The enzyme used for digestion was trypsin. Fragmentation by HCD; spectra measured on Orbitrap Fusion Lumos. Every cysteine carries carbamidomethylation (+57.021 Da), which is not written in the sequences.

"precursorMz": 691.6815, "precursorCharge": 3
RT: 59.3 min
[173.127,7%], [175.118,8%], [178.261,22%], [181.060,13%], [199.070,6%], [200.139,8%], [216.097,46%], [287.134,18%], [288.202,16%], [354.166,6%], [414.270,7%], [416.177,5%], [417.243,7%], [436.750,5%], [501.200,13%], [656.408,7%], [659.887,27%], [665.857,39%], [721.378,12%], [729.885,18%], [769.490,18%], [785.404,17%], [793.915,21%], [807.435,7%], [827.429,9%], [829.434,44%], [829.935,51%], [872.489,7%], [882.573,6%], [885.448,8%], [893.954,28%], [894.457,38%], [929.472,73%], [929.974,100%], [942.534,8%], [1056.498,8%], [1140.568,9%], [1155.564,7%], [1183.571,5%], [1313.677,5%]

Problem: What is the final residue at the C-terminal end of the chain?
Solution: Residue: arginine (R).

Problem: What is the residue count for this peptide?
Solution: The peptide has 18 residues.

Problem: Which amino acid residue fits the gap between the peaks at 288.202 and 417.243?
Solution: The difference is 129.041, which corresponds to glutamate (E), residue mass 129.043.

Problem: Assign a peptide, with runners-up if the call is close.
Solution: SQAEAQQPVFDALRDELR, 0.99

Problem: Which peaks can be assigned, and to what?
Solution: y16(2+) iso1 at 929.974, y16(2+) at 929.472, y14(2+) iso1 at 829.935, b2 at 216.097, y14(2+) at 829.434, y11(2+) at 665.857, y15(2+) iso1 at 894.457, y15(2+) at 893.954, y13(2+) at 793.915, y12(2+) at 729.885, b3 at 287.134, y13-NH3(2+) at 785.404, y2 at 288.202, y12-NH3(2+) at 721.378, y15-NH3(2+) at 885.448, y1 at 175.118, y7 at 872.489, y3 at 417.243, b2-NH3 at 199.070, y11-NH3 at 1313.677, y7(2+) at 436.750, b4 at 416.177

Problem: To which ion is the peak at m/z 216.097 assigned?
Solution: The ion b2 gives the peak at m/z 216.097; it corresponds to the first 2 residues (SQ), charge 1+.